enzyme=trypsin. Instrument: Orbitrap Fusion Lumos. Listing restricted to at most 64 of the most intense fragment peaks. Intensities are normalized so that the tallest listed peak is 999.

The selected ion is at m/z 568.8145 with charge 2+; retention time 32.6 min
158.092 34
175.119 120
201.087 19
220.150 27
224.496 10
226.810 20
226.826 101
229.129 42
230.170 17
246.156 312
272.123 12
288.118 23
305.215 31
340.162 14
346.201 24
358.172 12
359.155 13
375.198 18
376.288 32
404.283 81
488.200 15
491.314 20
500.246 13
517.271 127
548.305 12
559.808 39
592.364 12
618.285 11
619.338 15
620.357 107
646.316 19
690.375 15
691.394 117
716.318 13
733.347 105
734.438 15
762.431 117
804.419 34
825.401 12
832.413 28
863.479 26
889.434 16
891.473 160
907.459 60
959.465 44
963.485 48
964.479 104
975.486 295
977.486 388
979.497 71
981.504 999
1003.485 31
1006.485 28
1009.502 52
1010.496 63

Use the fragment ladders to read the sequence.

Neutral mass 1135.614 Da (precursor m/z 568.8145, 2+).

y ions: C-terminus first, starting mass water plus a proton (19.018):
y1 175.119: +156.101 = R
y2 246.156: +71.037 = A
y3 375.198: +129.042 = E
y5 517.271: +142.073 = tentatively A + A
y6 646.316: +129.045 = E
y7 733.347: +87.031 = S
From the final y ion to the whole peptide (MH+): 403.27 = V with the terminal +304.21

b ladder as read from the N-terminus, with a proton (1.007) as the base:
b1 404.283: +403.276 = V with the terminal +304.21
b2 491.314: +87.031 = S
b3 620.357: +129.043 = E
b4 691.394: +71.037 = A
b5 762.431: +71.037 = A
b6 891.473: +129.042 = E
Whole peptide (MH+, less water) minus the last b ion: 227.14 = maybe A + R, or L/I + N, or Q + V; order not shown

Match = (tmtpro)-VSEAAEAR, mass (calc.) = 1135.616 Da.

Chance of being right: 99%
Ion assignments:
* 246.156 = y2
* 891.473 = b6
* 517.271 = y5
* 175.119 = y1
* 762.431 = b5
* 691.394 = b4
* 620.357 = b3
* 733.347 = y7
* 404.283 = b1
* 229.129 = y2-NH3
* 559.808 = p-H2O(2+)
* 158.092 = y1-NH3
* 376.288 = a1
* 305.215 = whole tag
* 863.479 = a6
* 288.118 = int(SEA)
* 491.314 = b2
* 646.316 = y6
* 375.198 = y3
* 734.438 = a5
* 716.318 = y7-NH3
* 500.246 = y5-NH3
* 359.155 = int(SEAA)
* 272.123 = int(EAA)
* 358.172 = y3-NH3
* 592.364 = a3